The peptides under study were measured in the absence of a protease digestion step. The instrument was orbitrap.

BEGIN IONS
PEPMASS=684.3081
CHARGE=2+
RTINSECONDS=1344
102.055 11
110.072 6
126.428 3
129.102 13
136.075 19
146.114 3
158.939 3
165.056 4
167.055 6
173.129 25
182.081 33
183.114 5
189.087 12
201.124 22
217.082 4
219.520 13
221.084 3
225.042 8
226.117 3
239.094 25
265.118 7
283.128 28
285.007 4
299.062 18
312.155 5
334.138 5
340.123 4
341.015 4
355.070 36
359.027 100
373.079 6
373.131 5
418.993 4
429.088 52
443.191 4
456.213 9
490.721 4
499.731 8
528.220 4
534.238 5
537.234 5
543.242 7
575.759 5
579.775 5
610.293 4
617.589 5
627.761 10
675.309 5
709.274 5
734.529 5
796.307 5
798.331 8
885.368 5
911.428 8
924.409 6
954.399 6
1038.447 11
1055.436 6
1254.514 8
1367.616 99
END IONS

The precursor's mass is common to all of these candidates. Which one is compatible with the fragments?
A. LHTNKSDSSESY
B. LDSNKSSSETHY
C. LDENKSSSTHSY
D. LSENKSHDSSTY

LSENKSHDSSTY, option D. Matches (b and y ions) = 3 for A, 3 for B, 3 for C and 13 for D.

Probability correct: 0.99
Marked peaks:
102.055,imm. E
110.072,imm. H
136.075,imm. Y
173.129,a2
182.081,y1
183.114,b2-H2O
201.124,b2
265.118,y2-H2O
283.128,y2
312.155,b3-H2O
340.123,int SHD
456.213,b8²⁺
490.721,b9-H2O²⁺
499.731,b9²⁺
534.238,b10-H2O²⁺
543.242,b10²⁺
627.761,y11²⁺
675.309,precursor-H2O²⁺
709.274,y6
796.307,y7
911.428,b8
924.409,y8
1038.447,y9
1254.514,y11